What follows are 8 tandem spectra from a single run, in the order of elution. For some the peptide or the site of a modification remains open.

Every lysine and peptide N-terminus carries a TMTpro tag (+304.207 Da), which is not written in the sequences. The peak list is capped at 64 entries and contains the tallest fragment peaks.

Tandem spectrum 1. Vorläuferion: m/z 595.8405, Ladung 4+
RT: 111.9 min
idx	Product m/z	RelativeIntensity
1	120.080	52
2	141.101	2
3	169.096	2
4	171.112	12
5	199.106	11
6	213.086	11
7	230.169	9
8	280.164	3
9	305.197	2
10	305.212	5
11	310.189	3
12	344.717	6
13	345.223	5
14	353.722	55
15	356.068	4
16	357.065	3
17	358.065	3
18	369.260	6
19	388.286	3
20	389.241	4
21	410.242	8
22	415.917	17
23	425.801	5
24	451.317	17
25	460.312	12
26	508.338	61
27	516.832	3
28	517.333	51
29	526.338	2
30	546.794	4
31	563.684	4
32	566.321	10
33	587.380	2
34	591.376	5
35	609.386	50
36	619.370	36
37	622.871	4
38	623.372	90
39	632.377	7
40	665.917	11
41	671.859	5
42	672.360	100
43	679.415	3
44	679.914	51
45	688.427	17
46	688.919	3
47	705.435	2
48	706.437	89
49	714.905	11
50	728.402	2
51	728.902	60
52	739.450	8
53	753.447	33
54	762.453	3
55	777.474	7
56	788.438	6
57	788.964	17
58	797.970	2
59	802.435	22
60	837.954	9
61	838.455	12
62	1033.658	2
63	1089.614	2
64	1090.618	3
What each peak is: 672.36 b6^2+, 623.37 b6-H3PO4^2+, 706.44 y4, 508.34 y2, 728.90 b7^2+, 353.72 y4^2+, 120.08 imm. F, 517.33 b4-H3PO4^2+, 679.91 b7-H3PO4^2+, 609.39 y3, 753.45 b8-H3PO4^2+, 802.44 b8^2+, 688.43 y4-H2O, 451.32 y1, 788.96 b9-H3PO4^2+, 460.31 b3-H3PO4^2+, 171.11 internal PT-CO, 838.46 b9^2+ iso1, 199.11 internal PT, 213.09 internal PD, 566.32 b4^2+, 837.95 b9^2+, 777.47 y5, 344.72 y4-H2O^2+, 369.26 b1^2+, 305.21 cleaved tag, 591.38 y3-H2O, 425.80 b2^2+, 389.24 y5^2+, 169.10 internal AP, 141.10 internal AP-CO, 305.20 y3^2+, 1033.66 b4-H3PO4
Candidate peptides: {"KLS[Phospho]NPDIFAPTGK": 0.99}
Formula: C87[13C]21H178N19[15N]6O31P

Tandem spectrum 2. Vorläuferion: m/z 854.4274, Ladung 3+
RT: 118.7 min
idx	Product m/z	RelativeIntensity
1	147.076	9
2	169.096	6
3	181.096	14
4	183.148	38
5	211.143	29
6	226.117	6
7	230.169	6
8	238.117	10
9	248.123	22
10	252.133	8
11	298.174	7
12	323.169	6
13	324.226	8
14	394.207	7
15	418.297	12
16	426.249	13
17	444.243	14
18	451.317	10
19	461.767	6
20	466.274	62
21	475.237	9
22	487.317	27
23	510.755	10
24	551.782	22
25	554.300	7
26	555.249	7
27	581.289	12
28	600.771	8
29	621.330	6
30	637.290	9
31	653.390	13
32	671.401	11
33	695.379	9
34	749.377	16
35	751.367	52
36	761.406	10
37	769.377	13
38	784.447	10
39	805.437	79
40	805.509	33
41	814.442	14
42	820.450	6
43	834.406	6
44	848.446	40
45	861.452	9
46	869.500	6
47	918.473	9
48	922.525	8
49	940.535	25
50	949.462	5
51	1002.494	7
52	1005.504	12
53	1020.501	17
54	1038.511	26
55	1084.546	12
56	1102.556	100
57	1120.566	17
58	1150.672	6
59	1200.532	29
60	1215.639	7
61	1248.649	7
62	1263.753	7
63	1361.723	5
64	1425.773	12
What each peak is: 1102.56 y11-H3PO4, 466.27 y4, 751.37 b4-H2O, 183.15 internal PI-CO, 211.14 internal PI, 1200.53 y11, 487.32 b2-H3PO4, 1038.51 b7, 940.54 b7-H3PO4, 551.78 y11-H3PO4^2+, 1020.50 b7-H2O, 769.38 b4, 1425.77 y14-H3PO4, 1005.50 y10-H3PO4, 418.30 b1, 671.40 b4-H3PO4, 861.45 y8-H3PO4, 918.47 y9-H3PO4, 695.38 y6, 600.77 y11^2+, 324.23 internal PIL, 1263.75 b10-H3PO4, 298.17 internal LPS, 1215.64 y12-H3PO4, 1248.65 b9, 226.12 internal QP, 169.10 internal AP, 869.50 b6-H3PO4, 1150.67 b9-H3PO4, 323.17 internal QPP, 949.46 b6-H2O, 1361.72 b10
Candidate peptides: {"LS[Phospho]PSPTAPILPSGPS[Phospho]TQPPPR": 0.90}
Formula: C102[13C]7H180N26[15N]2O38P2

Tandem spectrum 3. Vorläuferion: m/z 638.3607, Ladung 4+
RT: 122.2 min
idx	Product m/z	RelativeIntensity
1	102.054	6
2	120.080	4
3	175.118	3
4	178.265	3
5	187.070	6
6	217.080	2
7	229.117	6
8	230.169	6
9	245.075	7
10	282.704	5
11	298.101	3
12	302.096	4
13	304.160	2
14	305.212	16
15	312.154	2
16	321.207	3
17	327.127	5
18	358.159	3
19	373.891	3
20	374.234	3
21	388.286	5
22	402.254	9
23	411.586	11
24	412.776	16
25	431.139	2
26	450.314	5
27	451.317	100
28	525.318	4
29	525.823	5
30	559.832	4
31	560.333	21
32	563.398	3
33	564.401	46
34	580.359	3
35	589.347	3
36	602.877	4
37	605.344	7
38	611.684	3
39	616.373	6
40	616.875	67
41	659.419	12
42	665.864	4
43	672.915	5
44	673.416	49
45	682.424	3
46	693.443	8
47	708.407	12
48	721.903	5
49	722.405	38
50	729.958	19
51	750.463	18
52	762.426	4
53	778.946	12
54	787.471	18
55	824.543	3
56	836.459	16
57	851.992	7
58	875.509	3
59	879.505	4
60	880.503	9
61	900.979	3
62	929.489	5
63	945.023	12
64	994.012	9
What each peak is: 451.32 y1, 616.88 b6-H3PO4^2+, 673.42 b7-H3PO4^2+, 564.40 y2, 722.41 b7^2+, 560.33 b5-H3PO4^2+, 729.96 b8-H3PO4^2+, 787.47 b9-H3PO4^2+, 750.46 y4, 305.21 cleaved tag, 412.78 b2^2+, 836.46 b9^2+, 778.95 b8^2+, 945.02 b12-H3PO4^2+, 994.01 b12^2+, 880.50 b11-H3PO4^2+, 693.44 y3, 245.08 internal DE, 851.99 b10-H3PO4^2+, 229.12 internal LD, 187.07 internal EG, 102.05 imm. E, 929.49 b11^2+, 525.82 b4^2+, 282.70 y2^2+, 302.10 internal DEG, 665.86 b6^2+, 879.51 y5, 824.54 b2, 900.98 b10^2+, 358.16 internal LDE, 217.08 internal DE-CO, 431.14 internal DEGE
Candidate peptides: {"SKPES[Phospho]LILDEGELK": 0.98}
Formula: C92[13C]21H192N19[15N]6O37P

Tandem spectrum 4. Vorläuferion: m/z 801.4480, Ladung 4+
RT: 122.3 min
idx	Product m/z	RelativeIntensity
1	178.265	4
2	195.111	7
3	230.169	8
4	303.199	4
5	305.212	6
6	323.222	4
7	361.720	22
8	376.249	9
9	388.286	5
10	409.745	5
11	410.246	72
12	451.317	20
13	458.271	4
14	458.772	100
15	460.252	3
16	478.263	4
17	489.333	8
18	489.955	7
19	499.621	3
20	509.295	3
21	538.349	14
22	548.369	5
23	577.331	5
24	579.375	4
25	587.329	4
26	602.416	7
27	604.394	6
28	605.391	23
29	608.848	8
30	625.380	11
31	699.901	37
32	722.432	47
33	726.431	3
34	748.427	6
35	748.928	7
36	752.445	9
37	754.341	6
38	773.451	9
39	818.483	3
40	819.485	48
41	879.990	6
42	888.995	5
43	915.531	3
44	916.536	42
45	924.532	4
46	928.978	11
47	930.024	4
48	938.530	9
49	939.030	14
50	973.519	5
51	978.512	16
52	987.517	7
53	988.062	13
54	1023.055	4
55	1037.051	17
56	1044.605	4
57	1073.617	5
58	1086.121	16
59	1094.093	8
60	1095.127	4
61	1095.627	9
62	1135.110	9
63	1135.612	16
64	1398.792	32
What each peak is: 458.77 y6^2+, 410.25 y5^2+, 819.49 y5, 722.43 y4, 916.54 y6, 699.90 b10-H3PO4^2+, 1398.79 b10-H3PO4, 361.72 y4^2+, 451.32 y1, 1037.05 b16^2+, 978.51 b15-H2O^2+, 1135.61 b18-NH3^2+, 939.03 b15-H3PO4^2+ iso1, 538.35 y2, 988.06 b16-H3PO4^2+, 928.98 b14-H2O^2+, 625.38 y3, 1135.11 b18-H2O^2+, 376.25 b1, 938.53 b15-H3PO4^2+, 1095.63 b18-H3PO4^2+ iso1, 489.33 b2, 608.85 b8^2+, 987.52 b15^2+, 195.11 internal PP, 602.42 b3, 748.93 b11-H3PO4^2+ iso1, 305.21 cleaved tag, 748.43 b11-H3PO4^2+, 577.33 internal PPPSVV, 889.00 b14-H3PO4^2+, 1044.61 b17-H3PO4^2+, 478.26 internal PPPSV, 1095.13 b18-H3PO4^2+, 509.30 y7^2+, 818.48 b5
Candidate peptides: {"AILSEQNRIS[Phospho]PPPSVVLTPPPSSK": 0.95}
Formula: C128[13C]14H239N32[15N]4O44P

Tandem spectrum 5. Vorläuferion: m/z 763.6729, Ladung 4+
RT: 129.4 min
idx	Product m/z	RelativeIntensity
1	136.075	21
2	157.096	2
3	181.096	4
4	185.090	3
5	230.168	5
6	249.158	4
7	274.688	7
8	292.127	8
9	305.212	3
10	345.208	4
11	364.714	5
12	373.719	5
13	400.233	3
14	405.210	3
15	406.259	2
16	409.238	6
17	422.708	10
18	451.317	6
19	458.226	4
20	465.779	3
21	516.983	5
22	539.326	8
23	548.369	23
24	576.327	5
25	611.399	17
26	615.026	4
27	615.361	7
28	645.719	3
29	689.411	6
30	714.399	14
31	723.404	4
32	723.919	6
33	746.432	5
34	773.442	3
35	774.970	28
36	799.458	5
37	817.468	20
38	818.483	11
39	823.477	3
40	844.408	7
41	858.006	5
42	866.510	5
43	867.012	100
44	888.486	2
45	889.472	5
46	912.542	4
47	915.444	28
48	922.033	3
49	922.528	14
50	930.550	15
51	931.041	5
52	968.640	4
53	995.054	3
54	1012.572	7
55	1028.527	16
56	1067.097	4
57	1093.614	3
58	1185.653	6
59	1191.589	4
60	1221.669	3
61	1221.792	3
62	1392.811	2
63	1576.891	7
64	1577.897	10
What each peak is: 867.01 y13^2+, 915.44 b6, 774.97 y11^2+, 548.37 y2, 136.08 imm. Y, 817.47 b6-H3PO4, 611.40 y8^2+, 1028.53 b7, 930.55 b7-H3PO4, 922.53 y14-NH3^2+, 818.48 y12^2+, 292.13 internal YQ, 274.69 y2^2+, 844.41 b5, 1012.57 y15^2+, 451.32 y1, 689.41 b4-H3PO4, 576.33 b3-H3PO4, 931.04 y14^2+, 858.01 y13-H2O^2+, 516.98 y11^3+, 746.43 b5-H3PO4, 1191.59 b8, 968.64 y6, 1093.61 b8-H3PO4, 922.03 y14-H2O^2+, 1221.67 b9-H3PO4, 305.21 cleaved tag, 405.21 internal LYQ, 185.09 internal PS, 1221.79 y8, 157.10 internal PS-CO, 406.26 b1
Candidate peptides: {"TTS[Phospho]LGALYQPSPTEPRPPLIPK": 0.60, "TT[Phospho]SLGALYQPSPTEPRPPLIPK": 0.40}

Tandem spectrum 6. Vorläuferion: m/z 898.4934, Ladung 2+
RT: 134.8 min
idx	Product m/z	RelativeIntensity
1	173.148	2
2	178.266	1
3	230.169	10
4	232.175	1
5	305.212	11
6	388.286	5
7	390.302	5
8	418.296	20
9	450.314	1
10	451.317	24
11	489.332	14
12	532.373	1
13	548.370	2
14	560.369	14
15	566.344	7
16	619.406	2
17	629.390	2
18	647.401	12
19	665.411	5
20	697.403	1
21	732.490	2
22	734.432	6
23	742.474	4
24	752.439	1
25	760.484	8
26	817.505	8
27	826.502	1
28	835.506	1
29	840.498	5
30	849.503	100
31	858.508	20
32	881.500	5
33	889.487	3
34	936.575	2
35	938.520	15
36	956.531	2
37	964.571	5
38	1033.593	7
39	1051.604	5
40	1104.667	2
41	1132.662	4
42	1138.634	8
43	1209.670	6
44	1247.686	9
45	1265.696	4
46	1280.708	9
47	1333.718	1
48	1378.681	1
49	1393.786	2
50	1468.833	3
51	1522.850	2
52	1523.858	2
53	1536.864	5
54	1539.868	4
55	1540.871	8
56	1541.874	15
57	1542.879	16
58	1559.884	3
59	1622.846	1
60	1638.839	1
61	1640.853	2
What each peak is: 849.50 parent-H3PO4^2+, 451.32 y1, 418.30 b1, 938.52 y6-H3PO4, 560.37 b3, 489.33 b2, 647.40 b4, 305.21 cleaved tag, 1247.69 b10-H3PO4, 1280.71 y10-H3PO4, 1138.63 y8-H3PO4, 760.48 b5, 817.51 b6, 1033.59 b8-H3PO4, 566.34 y2, 1209.67 y9-H3PO4, 734.43 y4-H3PO4, 964.57 b7, 1051.60 y7-H3PO4, 390.30 a1, 665.41 y3, 881.50 y5-H3PO4, 742.47 b5-H2O, 1132.66 b9-H3PO4, 889.49 parent-H2O^2+, 629.39 b4-H2O, 936.58 a7, 619.41 a4, 732.49 a5, 1378.68 y10, 532.37 a3
Candidate peptides: {"LAASLGFS[Phospho]VDK": 0.99}
Formula: C66[13C]14H133N14[15N]4O25P

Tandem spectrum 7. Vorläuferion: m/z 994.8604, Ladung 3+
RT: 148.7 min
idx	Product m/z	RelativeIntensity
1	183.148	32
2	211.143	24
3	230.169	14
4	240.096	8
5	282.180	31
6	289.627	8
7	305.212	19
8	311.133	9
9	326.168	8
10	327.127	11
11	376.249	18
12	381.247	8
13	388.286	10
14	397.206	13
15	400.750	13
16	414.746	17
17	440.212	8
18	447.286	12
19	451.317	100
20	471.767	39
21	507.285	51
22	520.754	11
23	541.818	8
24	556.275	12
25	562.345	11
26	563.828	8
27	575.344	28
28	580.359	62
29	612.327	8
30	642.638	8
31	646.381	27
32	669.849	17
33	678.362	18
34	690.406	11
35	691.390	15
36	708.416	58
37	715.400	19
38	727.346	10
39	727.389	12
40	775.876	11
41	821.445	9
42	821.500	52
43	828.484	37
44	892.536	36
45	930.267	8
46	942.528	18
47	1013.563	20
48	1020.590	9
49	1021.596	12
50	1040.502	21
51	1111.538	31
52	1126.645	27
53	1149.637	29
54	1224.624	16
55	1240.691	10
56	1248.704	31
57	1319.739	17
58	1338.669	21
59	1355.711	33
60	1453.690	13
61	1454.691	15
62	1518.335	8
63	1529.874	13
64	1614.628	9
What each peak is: 451.32 y1, 580.36 y2, 708.42 y3, 821.50 y4, 828.48 b6-H3PO4, 892.54 y5, 1355.71 b11-H3PO4, 183.15 internal PI-CO, 282.18 internal PIA, 1248.70 y8, 1111.54 b8, 1149.64 y7, 575.34 b3, 1126.65 b9-H3PO4, 646.38 b4, 211.14 internal PI, 1040.50 b7, 1338.67 b10, 1013.56 b8-H3PO4, 305.21 cleaved tag, 715.40 b5-H3PO4, 376.25 b1, 942.53 b7-H3PO4, 1319.74 y9, 1224.62 b9, 691.39 y3-NH3, 1454.69 b11 iso1, 1453.69 b11, 1529.87 y11, 397.21 internal DPIA, 1021.60 y6 iso1, 447.29 b2, 562.35 y2-H2O, 327.13 internal NDP, 690.41 y3-H2O, 1240.69 b10-H3PO4, 1020.59 y6, 326.17 internal DPI, 381.25 internal PIAV, 440.21 internal LNDP
Candidate peptides: {"AAQAS[Phospho]LNALNDPIAVEQALQEK": 0.99}
Formula: C114[13C]14H215N30[15N]4O44P

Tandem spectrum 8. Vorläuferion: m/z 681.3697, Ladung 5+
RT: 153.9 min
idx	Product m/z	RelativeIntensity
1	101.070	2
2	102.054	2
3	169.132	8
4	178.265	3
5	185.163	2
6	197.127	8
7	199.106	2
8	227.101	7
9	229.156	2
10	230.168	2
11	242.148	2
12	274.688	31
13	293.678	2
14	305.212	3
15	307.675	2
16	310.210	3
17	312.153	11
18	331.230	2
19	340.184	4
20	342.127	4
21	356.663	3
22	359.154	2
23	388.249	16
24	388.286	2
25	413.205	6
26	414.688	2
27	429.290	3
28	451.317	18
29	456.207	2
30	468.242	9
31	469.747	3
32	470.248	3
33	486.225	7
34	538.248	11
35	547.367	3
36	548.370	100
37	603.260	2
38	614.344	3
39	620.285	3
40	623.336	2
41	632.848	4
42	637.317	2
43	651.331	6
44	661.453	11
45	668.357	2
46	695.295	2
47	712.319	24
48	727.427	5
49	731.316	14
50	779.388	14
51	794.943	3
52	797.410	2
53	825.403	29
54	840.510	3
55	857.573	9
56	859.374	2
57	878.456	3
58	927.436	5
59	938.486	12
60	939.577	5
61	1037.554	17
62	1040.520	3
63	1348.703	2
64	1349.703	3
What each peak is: 548.37 y2, 274.69 y2^2+, 825.40 b4, 712.32 b3, 451.32 y1, 1037.55 b6, 938.49 b5, 312.15 internal PVD, 538.25 internal PVDPE, 661.45 y3, 857.57 y5, 468.24 internal PELQ, 197.13 internal VP, 169.13 internal VP-CO, 486.23 b1, 227.10 internal PE, 651.33 internal PVDPEL, 727.43 b4-H3PO4, 939.58 b6-H3PO4, 340.18 internal PEL, 342.13 internal DPE, 840.51 b5-H3PO4, 310.21 internal IVP, 305.21 cleaved tag, 429.29 y5^2+, 614.34 b3-H3PO4, 1349.70 b9 iso1, 456.21 internal TEQP, 242.15 internal LQ, 331.23 y3^2+, 603.26 internal PSTSTE, 101.07 imm. Q, 797.41 a4, 1348.70 b9, 199.11 internal PE-CO, 102.05 imm. E, 359.15 internal TEQ
Candidate peptides: {"T[Phospho]PELIVPVDPELQPSTSTEQPVIPK": 0.90}
Formula: C138[13C]14H251N30[15N]4O50P

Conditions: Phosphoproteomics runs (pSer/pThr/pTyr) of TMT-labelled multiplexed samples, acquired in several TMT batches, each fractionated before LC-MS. Experimental condition: fraction: 7. Proteolysis: trypsin. The peptide ions were fragmented by HCD.